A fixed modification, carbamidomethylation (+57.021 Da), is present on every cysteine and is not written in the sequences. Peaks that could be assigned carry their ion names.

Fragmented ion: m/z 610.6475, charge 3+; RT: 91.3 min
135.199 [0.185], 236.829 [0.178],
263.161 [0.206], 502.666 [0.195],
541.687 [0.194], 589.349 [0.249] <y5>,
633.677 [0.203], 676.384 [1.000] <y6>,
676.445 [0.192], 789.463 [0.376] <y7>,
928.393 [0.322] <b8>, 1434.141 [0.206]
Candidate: DANYHVNNLLSPVRFA
Match confidence: highly likely, 90%
PTMs: none; Elemental formula: C82H124N24O24; Theoretical neutral mass: 1828.9220 Da; Intensity explained: 56%; Organism: Trichoplusia ni; Observed mass: 1828.921 Da; Stretches of unproven order: D1-N8, P12-A16

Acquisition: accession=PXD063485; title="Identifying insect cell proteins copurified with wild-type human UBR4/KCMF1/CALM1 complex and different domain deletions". Material from Trichoplusia ni was analysed. Recorded for this sample: strain: High Five cells; material: purified recombinant human UBR4/KCMF1/CALM1 complex with copurified insect proteins; extract: HisTrap affinity and size-exclusion purification. The digesting enzyme was Asp-N. Instrument: Orbitrap Exploris 480; fragmentation: HCD.